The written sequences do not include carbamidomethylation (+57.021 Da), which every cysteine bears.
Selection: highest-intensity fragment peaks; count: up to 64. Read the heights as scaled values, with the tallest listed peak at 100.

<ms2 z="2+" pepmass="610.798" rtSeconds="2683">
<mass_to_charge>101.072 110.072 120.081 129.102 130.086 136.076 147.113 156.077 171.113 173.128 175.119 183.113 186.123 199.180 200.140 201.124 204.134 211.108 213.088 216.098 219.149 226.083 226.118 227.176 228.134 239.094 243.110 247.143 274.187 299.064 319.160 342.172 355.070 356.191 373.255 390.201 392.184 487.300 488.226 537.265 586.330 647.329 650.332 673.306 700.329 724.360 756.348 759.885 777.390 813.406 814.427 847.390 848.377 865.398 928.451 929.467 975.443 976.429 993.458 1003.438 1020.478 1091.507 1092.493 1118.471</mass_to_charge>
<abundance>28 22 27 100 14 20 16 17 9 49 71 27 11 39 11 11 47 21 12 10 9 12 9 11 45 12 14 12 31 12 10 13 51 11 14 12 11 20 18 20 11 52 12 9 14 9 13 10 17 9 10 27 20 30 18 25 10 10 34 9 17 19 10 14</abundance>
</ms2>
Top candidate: LNQW[+31.9898]CNVVR, probable
Elemental formula: C51H81N17O16S; Calculated monoisotopic mass: 1219.5768 Da; Backbone bonds with an ion: 7 of 8; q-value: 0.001; Protein: Bifunctional glutamate/proline--tRNA ligase (Eprs1, Q8CGC7); Residues whose order the peaks leave open: L1-N2
Annotation: immonium Q (101.072); y_1 (175.119); a_2 (200.140); b_2-NH3 (211.108); b_2 (228.134); y_2 (274.187); b_3 (356.191); y_3 (373.255); y_4 (487.300); y_5 (647.329); y_6-NH3 (848.377); y_6 (865.398); y_7-NH3 (976.429); y_7 (993.458)

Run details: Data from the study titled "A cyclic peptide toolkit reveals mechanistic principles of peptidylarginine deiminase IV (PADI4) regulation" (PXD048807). Species: Mus musculus. Experimental condition: strain: E14 mouse embryonic stem cells; material: cell lysate; genotype: stable expression of human PADI4; extract: cyclic peptide pull-down. The protein sample was treated with trypsin for digestion. Instrument: Q Exactive; fragmentation: HCD.